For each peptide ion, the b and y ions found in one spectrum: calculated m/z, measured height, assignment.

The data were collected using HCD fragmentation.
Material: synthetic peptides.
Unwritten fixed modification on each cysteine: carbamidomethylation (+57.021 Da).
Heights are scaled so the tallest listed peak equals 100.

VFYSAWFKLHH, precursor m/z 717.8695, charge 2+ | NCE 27
156.077; I=100 <y1>
247.144; I=61 <b2>
293.136; I=15 <y2>
406.220; I=14 <y3>
410.207; I=13 <b3>
434.235; I=4 <y6++>
469.753; I=5 <y7++>
497.239; I=5 <b4>
513.269; I=14 <y8++>
534.315; I=16 <y4>
568.277; I=7 <b5>
594.801; I=63 <y9++>
640.335; I=6 <b10++>
668.335; I=36 <y10++>
681.383; I=31 <y5>
754.356; I=7 <b6>
867.462; I=37 <y6>
901.424; I=6 <b7>
938.500; I=22 <y7>
1025.532; I=38 <y8>
1029.519; I=3 <b8>
1142.603; I=13 <b9>
1188.595; I=40 <y9>
1279.662; I=26 <b10>
1335.663; I=3 <y10>

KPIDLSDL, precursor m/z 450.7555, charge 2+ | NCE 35
132.102; I=100 <y1>
226.155; I=16 <b2>
227.637; I=1 <b4++>
247.129; I=47 <y2>
334.161; I=3 <y3>
339.239; I=38 <b3>
454.266; I=49 <b4>
567.350; I=36 <b5>
654.382; I=22 <b6>
769.409; I=51 <b7>

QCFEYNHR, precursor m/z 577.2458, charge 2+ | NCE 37
175.119; I=68 <y1>
289.096; I=13 <b2>
295.146; I=13 <y4++>
312.178; I=27 <y2>
359.667; I=1 <y5++>
426.221; I=39 <y3>
433.201; I=2 <y6++>
436.165; I=2 <b3>
490.190; I=1 <b7++>
513.217; I=4 <y7++>
589.284; I=89 <y4>
718.327; I=72 <y5>
865.395; I=100 <y6>
1025.426; I=17 <y7>

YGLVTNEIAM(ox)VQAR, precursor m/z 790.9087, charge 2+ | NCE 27
175.119; I=8 <y1>
221.092; I=26 <b2>
246.156; I=13 <y2>
334.176; I=91 <b3>
374.215; I=21 <y3>
433.245; I=19 <b4>
473.283; I=17 <y4>
524.266; I=4 <y9++>
534.292; I=7 <b5>
574.790; I=4 <y10++>
620.318; I=21 <y5>
624.324; I=4 <y11++>
648.335; I=3 <b6>
680.866; I=2 <y12++>
691.356; I=71 <y6>
777.378; I=10 <b7>
804.440; I=48 <y7>
890.462; I=3 <b8>
933.482; I=27 <y8>
961.499; I=2 <b9>
1047.525; I=47 <y9>
1108.534; I=2 <b10>
1148.573; I=100 <y10>
1207.603; I=2 <b11>
1247.641; I=18 <y11>
1360.725; I=1 <y12>

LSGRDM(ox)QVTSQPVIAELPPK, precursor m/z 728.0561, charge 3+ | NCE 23
341.218; I=28 <y3>
402.687; I=6 <b7++>
452.221; I=19 <b8++>
454.302; I=6 <y4>
482.297; I=50 <y9++>
502.745; I=25 <b9++>
546.261; I=9 <b10++>
610.290; I=38 <b11++>
654.382; I=12 <y6>
658.817; I=6 <b12++>
708.351; I=9 <b13++>
764.893; I=3 <b14++>
767.466; I=19 <y7>
800.412; I=3 <b15++>
804.367; I=6 <b7>
864.933; I=6 <b16++>
866.535; I=6 <y8>
903.435; I=22 <b8>
921.475; I=3 <b17++>
963.587; I=100 <y9>
1004.483; I=12 <b9>
1091.515; I=3 <b10>
1178.678; I=9 <y11>
1219.574; I=28 <b11>
1279.726; I=9 <y12>

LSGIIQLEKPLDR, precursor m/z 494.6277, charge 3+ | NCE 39
175.119; I=99 <y1>
201.123; I=30 <b2>
250.645; I=3 <y4++>
258.145; I=94 <b3>
290.146; I=8 <y2>
314.692; I=6 <y5++>
371.229; I=18 <b4>
379.214; I=1 <y6++>
403.230; I=6 <y3>
435.756; I=7 <y7++>
499.785; I=14 <y8++>
500.283; I=100 <y4>
556.327; I=19 <y9++>
612.372; I=3 <b6>
612.869; I=2 <y10++>
628.378; I=47 <y5>
641.380; I=5 <y11++>
684.896; I=7 <y12++>
757.420; I=49 <y6>
870.504; I=61 <y7>
998.563; I=46 <y8>
1111.647; I=19 <y9>

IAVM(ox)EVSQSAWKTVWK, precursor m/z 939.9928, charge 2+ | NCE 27
147.113; I=34 <y1>
185.128; I=26 <b2>
284.197; I=23 <b3>
333.192; I=87 <y2>
431.232; I=13 <b4>
432.261; I=17 <y3>
533.308; I=28 <y4>
560.275; I=26 <b5>
659.343; I=19 <b6>
661.403; I=21 <y5>
724.366; I=13 <b13++>
798.398; I=49 <y13++>
847.482; I=23 <y6>
847.932; I=100 <y14++>
883.451; I=23 <y15++>
918.520; I=30 <y7>
1005.552; I=47 <y8>
1032.503; I=11 <b10>
1133.610; I=21 <y9>
1220.642; I=98 <y10>
1319.711; I=45 <y11>
1447.725; I=11 <b13>
1448.753; I=36 <y12>
1546.793; I=38 <b14>
1595.789; I=17 <y13>
1732.873; I=9 <b15>